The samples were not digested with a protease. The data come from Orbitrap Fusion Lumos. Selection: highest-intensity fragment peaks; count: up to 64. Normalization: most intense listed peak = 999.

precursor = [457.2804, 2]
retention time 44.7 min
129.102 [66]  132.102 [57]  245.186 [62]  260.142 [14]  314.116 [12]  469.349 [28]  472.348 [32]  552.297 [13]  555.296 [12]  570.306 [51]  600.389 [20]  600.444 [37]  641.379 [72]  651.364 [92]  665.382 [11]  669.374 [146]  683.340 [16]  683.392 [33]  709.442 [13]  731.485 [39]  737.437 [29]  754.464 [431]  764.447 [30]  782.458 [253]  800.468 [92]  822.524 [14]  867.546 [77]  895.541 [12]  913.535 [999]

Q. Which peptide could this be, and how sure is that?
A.
1. (-17.03)-QAMKKVLL (confidence 99%)

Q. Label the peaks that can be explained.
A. 754.464 is a7, 782.458 is b7, 669.374 is b6, 651.364 is b6-H2O, 641.379 is a6, 245.186 is y2, 132.102 is y1, 570.306 is b5, 731.485 is y6, 600.444 is y5, 472.348 is y4, 764.447 is b7-H2O, 469.349 is KKVL internal, 552.297 is b5-H2O, 314.116 is b3